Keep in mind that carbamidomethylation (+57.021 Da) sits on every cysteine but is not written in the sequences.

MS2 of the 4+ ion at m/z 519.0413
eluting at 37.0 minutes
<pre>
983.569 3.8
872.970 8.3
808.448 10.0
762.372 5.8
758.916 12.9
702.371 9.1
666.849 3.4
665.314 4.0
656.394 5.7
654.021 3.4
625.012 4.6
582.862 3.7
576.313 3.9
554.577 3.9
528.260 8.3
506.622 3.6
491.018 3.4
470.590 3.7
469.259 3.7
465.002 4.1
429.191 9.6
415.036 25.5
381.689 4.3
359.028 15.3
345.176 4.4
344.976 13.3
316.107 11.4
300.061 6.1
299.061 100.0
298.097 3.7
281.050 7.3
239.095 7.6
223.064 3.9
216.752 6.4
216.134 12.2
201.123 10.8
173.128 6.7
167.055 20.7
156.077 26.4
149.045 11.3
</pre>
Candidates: {"ISKEVLAGRPLFPHVLCH": "secure, 99%"}
Monoisotopic mass: 2072.1353 Da
Precursor error: +0.4 ppm
Bonds covered: 14 of 17
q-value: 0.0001
Protein match: Heterogeneous nuclear ribonucleoprotein U (HNRNPU, Q00839)
Position in protein: 434-451
Species: Homo sapiens
Order not fixed by the main ion series: G8-L11
Ion assignments: y1 = 156.08 | a2 = 173.13 | b2 = 201.12 | y2-H2O = 298.10 | y2 = 316.11 | internal SKE = 345.18 | y6++ = 381.69 | y3 = 429.19 | y4 = 528.26 | b11++ = 582.86 | y16+++ = 625.01 | y17+++ = 654.02 | b12++ = 656.39 | y5 = 665.31 | y11++ = 666.85 | y12++ = 702.37 | y13++ = 758.92 | y6 = 762.37 | y14++ = 808.45 | y15++ = 872.97

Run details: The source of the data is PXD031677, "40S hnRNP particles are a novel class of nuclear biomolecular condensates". Taxonomy: Homo sapiens. Protease used: trypsin.